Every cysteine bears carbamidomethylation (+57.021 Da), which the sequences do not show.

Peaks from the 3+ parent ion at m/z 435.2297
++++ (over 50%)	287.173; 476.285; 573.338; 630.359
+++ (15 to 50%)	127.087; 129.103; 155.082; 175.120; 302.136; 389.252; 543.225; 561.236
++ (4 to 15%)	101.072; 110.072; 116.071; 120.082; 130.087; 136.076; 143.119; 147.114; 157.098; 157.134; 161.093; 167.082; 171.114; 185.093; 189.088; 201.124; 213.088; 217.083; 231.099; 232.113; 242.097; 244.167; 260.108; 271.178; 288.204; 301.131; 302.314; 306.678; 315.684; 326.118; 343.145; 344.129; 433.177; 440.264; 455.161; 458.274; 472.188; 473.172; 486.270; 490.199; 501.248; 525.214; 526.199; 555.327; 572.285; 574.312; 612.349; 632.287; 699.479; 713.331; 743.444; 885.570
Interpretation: QMTEALGPSTIR (prob. 0.99)
Chemical formula: C54H94N16O19S
Monoisotopic mass: 1302.6602 Da
Precursor error: +5.4 ppm
Explained intensity: 80%
Bonds covered: 9 of 11
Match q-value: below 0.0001
Protein: Major vault protein (MVP, Q3SYU9)
Taxon: Bos taurus
Precursor neutral mass: 1302.667 Da
Residues the ladder does not order: Q1-M2, T3-E4
Ions assigned:
a1	101.072
internal GP-CO	127.087
internal LG-CO	143.119
internal GP	155.082
internal PS-CO	157.098
internal ST-CO	161.093
internal PS-H2O	167.082
internal LG	171.114
y1	175.120
internal PS	185.093
internal ST	189.088
internal TE-H2O	213.088
internal TE	231.099
a2	232.113
b2-H2O	242.097
b2	260.108
y2-NH3	271.178
y5++	287.173
y2	288.204
internal TEA	302.136
y6-H2O++	306.678
y6++	315.684
b3-H2O	343.145
b3-NH3	344.129
y3	389.252
internal MTEA	433.177
y4-H2O	458.274
b4-H2O	472.188
b4-NH3	473.172
y4	476.285
b4	490.199
b5-H2O	543.225
y5-H2O	555.327
b5	561.236
y5	573.338
y6-H2O	612.349
y6	630.359
b7-H2O	713.331
y7	743.444

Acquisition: Derived from Bos taurus. Sample details: material: in vitro matured oocytes (pool of 200). Enzyme used for proteolysis: trypsin. The peptides were measured on Q Exactive.